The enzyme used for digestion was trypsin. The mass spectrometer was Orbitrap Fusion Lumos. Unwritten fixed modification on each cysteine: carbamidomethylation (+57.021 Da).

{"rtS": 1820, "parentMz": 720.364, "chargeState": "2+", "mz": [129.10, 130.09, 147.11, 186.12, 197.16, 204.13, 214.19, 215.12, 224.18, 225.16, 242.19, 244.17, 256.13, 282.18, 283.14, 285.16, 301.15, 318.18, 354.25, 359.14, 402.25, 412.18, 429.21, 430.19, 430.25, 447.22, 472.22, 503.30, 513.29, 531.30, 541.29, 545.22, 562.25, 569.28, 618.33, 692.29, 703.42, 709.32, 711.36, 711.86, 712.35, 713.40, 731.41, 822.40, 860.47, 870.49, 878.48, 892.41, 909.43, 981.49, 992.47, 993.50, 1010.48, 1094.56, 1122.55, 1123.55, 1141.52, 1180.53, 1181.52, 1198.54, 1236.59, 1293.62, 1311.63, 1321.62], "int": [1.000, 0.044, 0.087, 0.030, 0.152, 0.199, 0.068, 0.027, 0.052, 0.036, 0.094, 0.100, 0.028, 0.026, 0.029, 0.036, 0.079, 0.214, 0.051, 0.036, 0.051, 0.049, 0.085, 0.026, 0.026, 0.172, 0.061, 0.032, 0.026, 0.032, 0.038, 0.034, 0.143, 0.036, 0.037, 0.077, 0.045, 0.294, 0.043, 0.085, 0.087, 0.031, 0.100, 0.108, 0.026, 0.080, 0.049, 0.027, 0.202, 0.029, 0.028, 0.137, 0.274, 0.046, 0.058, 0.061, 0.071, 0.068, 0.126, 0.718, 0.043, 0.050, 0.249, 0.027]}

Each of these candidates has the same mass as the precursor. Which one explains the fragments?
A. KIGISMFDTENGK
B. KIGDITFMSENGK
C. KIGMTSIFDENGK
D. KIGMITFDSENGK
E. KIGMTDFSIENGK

C fits best. Looking at matched b and y ions, we get 12 for A, 12 for B, 22 for C, 14 for D and 16 for E.

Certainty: 99%
Assigned peaks: 129.10 y1-H2O; 130.09 y1-NH3; 147.11 y1; 186.12 y2-H2O; 204.13 y2; 214.19 a2; 224.18 b2-H2O; 225.16 b2-NH3; 242.19 b2; 282.18 b3-NH3; 301.15 y3-NH3; 318.18 y3; 402.25 a4; 429.21 y4-H2O; 430.19 y4-NH3; 430.25 b4; 447.22 y4; 503.30 a5; 513.29 b5-H2O; 531.30 b5; 545.22 y5-NH3; 562.25 y5; 618.33 b6; 692.29 y6-NH3; 703.42 a7; 709.32 y6; 711.36 precursor-H2O 2+; 711.86 precursor-NH3 2+; 712.35 precursor-NH3 2+ isotope; 713.40 b7-H2O; 731.41 b7; 822.40 y7; 860.47 b8-H2O; 878.48 b8; 892.41 y8-NH3; 909.43 y8; 992.47 y9-H2O; 993.50 b9; 1010.48 y9; 1122.55 b10; 1123.55 b10 isotope; 1141.52 y10; 1180.53 y11-H2O; 1181.52 y11-NH3; 1198.54 y11; 1236.59 b11; 1293.62 b12; 1311.63 y12
Probably mixed in: GVQFHPESVLTPK (2+, m/z 719.89): 244.17 y2; 285.16 b3; 569.28 b5; 870.49 y8; 1094.56 b10